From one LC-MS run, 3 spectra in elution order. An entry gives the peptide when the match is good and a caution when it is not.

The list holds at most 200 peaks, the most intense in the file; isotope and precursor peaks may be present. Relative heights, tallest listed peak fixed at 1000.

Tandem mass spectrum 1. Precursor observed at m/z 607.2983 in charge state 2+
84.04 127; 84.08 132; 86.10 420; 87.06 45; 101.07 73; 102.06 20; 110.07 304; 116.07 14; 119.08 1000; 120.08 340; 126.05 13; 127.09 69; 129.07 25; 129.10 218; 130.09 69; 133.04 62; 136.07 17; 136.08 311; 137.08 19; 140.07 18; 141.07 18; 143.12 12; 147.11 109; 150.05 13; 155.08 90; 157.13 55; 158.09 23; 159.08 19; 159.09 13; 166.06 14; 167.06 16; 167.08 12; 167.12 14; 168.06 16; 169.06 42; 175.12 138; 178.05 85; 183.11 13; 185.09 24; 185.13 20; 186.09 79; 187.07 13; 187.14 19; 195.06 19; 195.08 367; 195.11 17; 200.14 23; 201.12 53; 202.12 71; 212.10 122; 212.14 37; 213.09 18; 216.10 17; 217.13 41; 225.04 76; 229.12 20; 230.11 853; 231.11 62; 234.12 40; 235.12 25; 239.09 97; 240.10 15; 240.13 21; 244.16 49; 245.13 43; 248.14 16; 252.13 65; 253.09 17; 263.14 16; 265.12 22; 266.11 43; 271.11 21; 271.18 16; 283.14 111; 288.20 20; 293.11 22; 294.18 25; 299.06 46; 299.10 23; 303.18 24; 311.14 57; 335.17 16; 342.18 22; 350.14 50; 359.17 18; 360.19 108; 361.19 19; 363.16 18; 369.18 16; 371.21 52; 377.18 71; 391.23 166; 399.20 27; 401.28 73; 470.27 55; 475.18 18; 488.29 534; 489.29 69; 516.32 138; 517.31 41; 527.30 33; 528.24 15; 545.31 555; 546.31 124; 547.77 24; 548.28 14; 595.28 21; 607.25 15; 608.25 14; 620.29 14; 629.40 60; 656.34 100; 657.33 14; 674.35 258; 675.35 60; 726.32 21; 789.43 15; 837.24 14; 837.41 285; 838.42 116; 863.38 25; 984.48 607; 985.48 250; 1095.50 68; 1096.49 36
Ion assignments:
| m/z | ion |
|---|---|
| 147.11 | y1+ |
| 294.18 | y2+ |
| 391.23 | y3+ |
| 488.29 | y4+ |
| 545.31 | y5+ |
| 674.35 | y6+ |
| 837.41 | y7+ |
| 984.48 | y8+ |
| 230.11 | b2+ |
| 377.18 | b3+ |
| 129.10 | y1-H2O+ |
| 130.09 | y1-NH3+ |
| 470.27 | y4-H2O+ |
| 656.34 | y6-H2O+ |
| 1095.50 | y9-NH3+ |
| 547.77 | y9-H2O++ |
| 212.10 | b2-H2O+ |
| 213.09 | b2-NH3+ |
| 359.17 | b3-H2O+ |
| 202.12 | a2+ |
| 127.09 | GP-CO internal |
| 155.08 | GP internal |
| 159.08 | EG-CO internal |
| 169.06 | EG-H2O internal |
| 187.07 | EG internal |
| 217.13 | PF-CO internal |
| 245.13 | PF internal |
| 252.13 | GPP internal |
| 265.12 | YE-CO internal |
| 283.14 | FY-CO internal |
| 293.11 | YE internal |
| 311.14 | FY internal |
| 342.18 | PPF internal |
| 350.14 | YEG internal |
| 399.20 | GPPF internal |
| 84.04 | imm E-H2O |
| 84.08 | imm K-NH3 |
| 101.07 | imm Q |
| 102.06 | imm E |
| 120.08 | imm F |
| 136.08 | imm Y |
| 137.08 | imm Y iso1 |
| 231.11 | b2+ iso1 |
| 489.29 | y4+ iso1 |
| 546.31 | y5+ iso1 |
| 675.35 | y6+ iso1 |
| 838.42 | y7+ iso1 |
| 985.48 | y8+ iso1 |
First choice: TQFYEGPPFK
Certainty: near certain

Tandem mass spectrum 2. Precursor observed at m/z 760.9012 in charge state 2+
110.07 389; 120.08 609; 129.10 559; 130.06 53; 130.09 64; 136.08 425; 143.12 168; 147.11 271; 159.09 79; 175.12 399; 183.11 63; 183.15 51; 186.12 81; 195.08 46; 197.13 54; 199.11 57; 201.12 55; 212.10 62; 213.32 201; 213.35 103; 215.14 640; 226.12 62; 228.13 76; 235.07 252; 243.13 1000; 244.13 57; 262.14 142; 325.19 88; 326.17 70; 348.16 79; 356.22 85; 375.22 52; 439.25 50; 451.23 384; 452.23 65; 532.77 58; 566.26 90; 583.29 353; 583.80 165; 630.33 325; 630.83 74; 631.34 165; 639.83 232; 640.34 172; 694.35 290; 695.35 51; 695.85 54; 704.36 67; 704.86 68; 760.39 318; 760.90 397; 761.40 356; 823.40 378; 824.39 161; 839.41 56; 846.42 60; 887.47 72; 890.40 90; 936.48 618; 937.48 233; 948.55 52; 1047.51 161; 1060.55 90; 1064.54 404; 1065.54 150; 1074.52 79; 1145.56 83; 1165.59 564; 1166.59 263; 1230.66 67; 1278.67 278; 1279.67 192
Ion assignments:
| m/z | ion |
|---|---|
| 175.12 | y1+ |
| 451.23 | y3+ |
| 566.26 | y4+ |
| 694.35 | y5+ |
| 823.40 | y6+ |
| 936.48 | y7+ |
| 1064.54 | y8+ |
| 532.77 | y8++ |
| 1165.59 | y9+ |
| 583.29 | y9++ |
| 1278.67 | y10+ |
| 639.83 | y10++ |
| 704.36 | y11++ |
| 243.13 | b2+ |
| 356.22 | b3+ |
| 1047.51 | y8-NH3+ |
| 695.85 | y11-NH3++ |
| 439.25 | b4-H2O+ |
| 215.14 | a2+ |
| 760.90 | precursor++ |
| 120.08 | imm F |
| 452.23 | y3+ iso1 |
| 583.80 | y9++ iso1 |
| 640.34 | y10++ iso1 |
| 695.35 | y5+ iso1 |
| 704.86 | y11++ iso1 |
| 761.40 | precursor++ iso1 |
| 824.39 | y6+ iso1 |
| 937.48 | y7+ iso1 |
| 1065.54 | y8+ iso1 |
| 1166.59 | y9+ iso1 |
| 1279.67 | y10+ iso1 |
First choice: IELTQLEKDFER
Certainty: near certain

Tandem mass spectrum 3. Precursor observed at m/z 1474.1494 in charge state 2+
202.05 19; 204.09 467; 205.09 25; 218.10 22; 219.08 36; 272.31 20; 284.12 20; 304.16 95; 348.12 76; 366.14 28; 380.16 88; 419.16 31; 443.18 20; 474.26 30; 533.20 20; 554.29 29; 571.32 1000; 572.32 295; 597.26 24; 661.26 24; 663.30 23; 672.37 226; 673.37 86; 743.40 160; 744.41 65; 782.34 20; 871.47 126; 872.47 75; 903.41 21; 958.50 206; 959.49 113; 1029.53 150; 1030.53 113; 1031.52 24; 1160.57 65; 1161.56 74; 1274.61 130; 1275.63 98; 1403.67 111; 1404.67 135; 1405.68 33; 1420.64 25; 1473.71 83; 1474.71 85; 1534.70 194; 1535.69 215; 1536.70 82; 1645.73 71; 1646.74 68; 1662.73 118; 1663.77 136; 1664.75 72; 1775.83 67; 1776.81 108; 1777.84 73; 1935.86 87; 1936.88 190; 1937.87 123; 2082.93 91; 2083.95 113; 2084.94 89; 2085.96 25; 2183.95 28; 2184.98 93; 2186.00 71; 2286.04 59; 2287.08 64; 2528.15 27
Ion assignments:
| m/z | ion |
|---|---|
| 304.16 | y2+ |
| 474.26 | y4+ |
| 571.32 | y5+ |
| 1664.75 | y15+ |
| 1777.84 | y16+ |
| 219.08 | b2+ |
| 348.12 | b3+ |
| 419.16 | b4+ |
| 533.20 | b6+ |
| 661.26 | b7+ |
| 554.29 | y5-NH3+ |
| 284.12 | b3-CH4SO+ |
| 597.26 | b7-CH4SO+ |
| 572.32 | y5+ iso1 |
First choice: AM(+15.99)EAGGQTTFC(+57.02)LQMENM(+15.99)ASQASPGIER
Certainty: toss-up
Next best: AM(+15.99)EAGGQTTFC(+57.02)LQM(+15.99)ENMASQASPGIER [toss-up]
The fragments leave the site open.

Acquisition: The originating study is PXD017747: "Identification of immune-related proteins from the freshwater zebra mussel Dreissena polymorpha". The sample originates from Dreissena polymorpha. Proteolysis was carried out with trypsin. Data were collected on Q Exactive HF.